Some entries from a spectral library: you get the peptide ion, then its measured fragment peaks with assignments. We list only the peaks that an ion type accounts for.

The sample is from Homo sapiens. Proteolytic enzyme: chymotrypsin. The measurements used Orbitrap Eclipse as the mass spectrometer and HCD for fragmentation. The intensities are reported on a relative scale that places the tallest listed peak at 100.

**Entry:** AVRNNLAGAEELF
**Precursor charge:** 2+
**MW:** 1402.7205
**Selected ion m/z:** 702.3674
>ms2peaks
1. 120.080 15 F immonium
2. 129.066 5 int AG
3. 143.117 4 a_2+
4. 166.086 23 y_1+
5. 171.113 4 b_2+
6. 173.092 4 int AE-CO
7. 201.087 6 int AE
8. 215.139 19 int EL-CO
9. 241.082 9 int EE-H2O
10. 243.133 5 int EL
11. 258.108 6 int GAE
12. 259.092 15 int EE
13. 279.171 19 y_2+
14. 330.132 4 int AEE
15. 387.153 6 int GAEE
16. 390.206 5 y_3-H2O+
17. 398.724 6 b_8++
18. 434.244 11 b_9++
19. 490.253 7 b_10-NH3++
20. 498.765 13 b_10++
21. 563.286 9 b_11++
22. 640.389 8 a_6+
23. 668.386 16 b_6+
24. 711.426 8 a_7+
25. 739.422 37 b_7+
26. 796.441 21 b_8+
27. 839.488 8 a_9+
28. 867.481 37 b_9+
29. 968.525 10 a_10+
30. 996.525 39 b_10+
31. 1097.571 21 a_11+
32. 1125.563 100 b_11+
33. 1238.648 12 b_12+
Certainty: secure